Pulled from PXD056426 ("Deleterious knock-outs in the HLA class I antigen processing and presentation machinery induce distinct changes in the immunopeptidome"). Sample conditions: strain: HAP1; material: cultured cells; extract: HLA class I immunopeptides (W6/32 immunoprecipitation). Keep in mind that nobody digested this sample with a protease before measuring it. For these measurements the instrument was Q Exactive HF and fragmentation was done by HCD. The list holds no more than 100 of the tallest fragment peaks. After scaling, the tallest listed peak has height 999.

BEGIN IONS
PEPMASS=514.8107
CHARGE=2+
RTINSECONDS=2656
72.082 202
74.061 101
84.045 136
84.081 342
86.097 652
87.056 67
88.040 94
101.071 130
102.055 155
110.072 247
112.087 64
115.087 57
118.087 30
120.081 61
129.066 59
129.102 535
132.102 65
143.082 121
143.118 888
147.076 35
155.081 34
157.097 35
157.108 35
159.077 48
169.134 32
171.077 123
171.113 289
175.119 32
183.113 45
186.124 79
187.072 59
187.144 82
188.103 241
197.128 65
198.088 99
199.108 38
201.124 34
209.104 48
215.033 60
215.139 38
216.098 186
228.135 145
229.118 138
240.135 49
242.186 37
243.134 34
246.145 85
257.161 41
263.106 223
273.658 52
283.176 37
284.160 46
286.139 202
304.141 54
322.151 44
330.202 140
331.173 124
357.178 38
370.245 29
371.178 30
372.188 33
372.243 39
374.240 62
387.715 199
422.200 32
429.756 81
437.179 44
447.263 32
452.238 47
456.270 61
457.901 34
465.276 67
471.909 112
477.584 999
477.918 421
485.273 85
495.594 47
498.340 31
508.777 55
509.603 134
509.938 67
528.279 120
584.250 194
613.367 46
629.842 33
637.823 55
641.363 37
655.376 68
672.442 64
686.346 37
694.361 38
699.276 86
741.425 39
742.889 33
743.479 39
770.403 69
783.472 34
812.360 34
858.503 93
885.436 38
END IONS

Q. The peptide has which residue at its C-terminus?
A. Valine (V).

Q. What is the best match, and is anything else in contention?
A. GLDAGKIKQV
Conf.: confident

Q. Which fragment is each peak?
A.
- 72.082: imm V
- 84.045: imm Q-17
- 84.081: imm K-17
- 86.097: imm L/I
- 88.040: imm D
- 101.071: imm Q
- 118.087: y1
- 143.118: a2
- 171.113: b2
- 228.135: y2-18
- 229.118: y2-17
- 246.145: y2
- 257.161: internal-AGK
- 286.139: b3
- 357.178: b4
- 370.245: internal-IKQ
- 372.188: internal-DAGK
- 372.243: y7^2
- 374.240: y3
- 429.756: y8^2
- 447.263: b9-18^2
- 456.270: b9^2
- 498.340: internal-KIKQ
- 655.376: b7
- 672.442: y6
- 743.479: y7
- 783.472: b8
- 858.503: y8
Likely interfering peptide: RELELEDRQSRL/3 at m/z 515.28, with y1 132.102, b4 528.279, b5 641.363, b6 770.403, b7 885.436